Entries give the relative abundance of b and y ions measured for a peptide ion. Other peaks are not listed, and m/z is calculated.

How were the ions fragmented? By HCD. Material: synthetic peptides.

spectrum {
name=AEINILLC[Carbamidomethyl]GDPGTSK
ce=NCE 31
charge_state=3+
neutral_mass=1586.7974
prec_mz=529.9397
m/z (Th)  intensity Ion
=============================
147.113   10        y1
168.100   1         y3(2+)
201.087   21        b2
234.145   6         y2
245.137   10        y5(2+)
302.650   1         y6(2+)
314.171   10        b3
335.193   4         y3
392.214   7         y4
411.177   15        y8(2+)
428.214   26        b4
467.719   4         y9(2+)
489.267   100       y5
524.261   14        y10(2+)
541.298   35        b5
580.803   1         y11(2+)
604.294   4         y6
654.382   12        b6
661.315   28        y7
694.366   2         y13(2+)
767.466   3         b7
821.346   35        y8
927.497   1         b8
934.430   16        y9
1047.514  4         y10
1099.545  1         b10
1160.598  1         y11
1274.641  1         y12
}

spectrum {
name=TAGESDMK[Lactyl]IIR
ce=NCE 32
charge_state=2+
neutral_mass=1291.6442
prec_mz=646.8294
m/z (Th)  intensity Ion
=============================
173.092   58        b2
175.119   100       y1
230.114   19        b3
288.203   12        y2
359.156   2         b4
401.287   7         y3
446.188   4         b5
503.232   2         b9(2+)
560.787   4         y9(2+)
561.215   3         b6
596.306   2         y10(2+)
601.403   3         y4
732.444   8         y5
847.471   11        y6
934.503   30        y7
1063.545  5         y8
1120.567  49        y9
1191.604  2         y10
}

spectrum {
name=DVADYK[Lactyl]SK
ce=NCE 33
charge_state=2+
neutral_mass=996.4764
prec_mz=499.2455
m/z (Th)  intensity Ion
=============================
147.113   11        y1
215.103   41        b2
234.145   14        y2
286.140   3         b3
299.166   1         y4(2+)
401.167   2         b4
434.261   24        y3
597.324   38        y4
712.351   30        y5
783.388   100       y6
882.457   1         y7
}

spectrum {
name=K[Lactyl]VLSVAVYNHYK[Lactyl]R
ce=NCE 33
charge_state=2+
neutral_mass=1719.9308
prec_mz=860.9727
m/z (Th)  intensity Ion
=============================
175.119   52        y1
300.192   79        b2
413.276   26        b3
500.308   11        b4
675.357   17        y4
789.400   25        y5
952.464   64        y6
1051.532  31        y7
1122.569  100       y8
1221.637  19        y9
1308.670  60        y10
1421.754  77        y11
1520.822  11        y12
}

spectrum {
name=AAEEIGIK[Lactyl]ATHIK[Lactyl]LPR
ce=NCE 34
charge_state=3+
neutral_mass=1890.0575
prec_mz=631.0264
m/z (Th)  intensity Ion
=============================
143.081   45        b2
175.119   10        y1
272.124   21        b3
272.172   30        y2
385.256   14        y3
401.167   24        b4
418.261   9         y6(2+)
468.785   8         y7(2+)
504.303   9         y8(2+)
514.251   2         b5
585.372   34        y4
604.362   67        y9(2+)
660.904   21        y10(2+)
689.414   100       y11(2+)
698.456   28        y5
745.956   37        y12(2+)
810.478   12        y13(2+)
835.515   34        y6
874.999   7         y14(2+)
936.562   46        y7
1007.600  61        y8
1207.716  33        y9
1320.800  2         y10
1377.821  9         y11
}